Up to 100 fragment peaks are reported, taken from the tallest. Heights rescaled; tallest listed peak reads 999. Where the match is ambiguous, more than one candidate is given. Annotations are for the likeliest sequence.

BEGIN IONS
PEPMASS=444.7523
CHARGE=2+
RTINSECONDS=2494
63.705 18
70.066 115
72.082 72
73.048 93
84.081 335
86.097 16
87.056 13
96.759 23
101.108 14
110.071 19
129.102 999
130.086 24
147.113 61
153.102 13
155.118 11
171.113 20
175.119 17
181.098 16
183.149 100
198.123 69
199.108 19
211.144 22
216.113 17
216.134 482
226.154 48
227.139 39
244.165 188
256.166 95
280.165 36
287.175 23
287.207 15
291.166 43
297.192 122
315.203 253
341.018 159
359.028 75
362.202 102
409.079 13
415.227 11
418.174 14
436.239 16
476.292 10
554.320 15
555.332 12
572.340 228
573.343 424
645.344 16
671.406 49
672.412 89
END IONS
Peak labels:
m/z 147.113: y1
m/z 244.165: y2
m/z 415.227: b5
m/z 645.344: b7
m/z 129.102: y1-H2O
m/z 130.086: y1-NH3
m/z 226.154: y2-H2O
m/z 227.139: y2-NH3
m/z 101.108: a1
m/z 436.239: precursor-NH3^2
m/z 70.066: imm. P
m/z 72.082: imm. V
m/z 84.081: imm. K-NH3
Call: KGASAMVPK (0.90)
PTMs: none
Monoisotopic mass: 887.4899 Da
Error: +0.2 ppm
Intensity explained: 41%
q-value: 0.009
Protein: TCTP domain-containing protein (TRIADDRAFT_36985, B3RLY3)
Measured neutral mass: 887.490 Da
Residues the ladder does not order: K1-A5, M6-V7
Another precursor seems to contribute: SKVPIAGSK/2 at m/z 443.77, with b2 216.134, y3 291.166, b3 315.203, y4 362.202, y6 572.340, y7 671.406

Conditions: The origin of the sample is Trichoplax sp. H2. The sample: material: whole animals. enzyme=trypsin. Instrument: Q Exactive (fragmentation by HCD).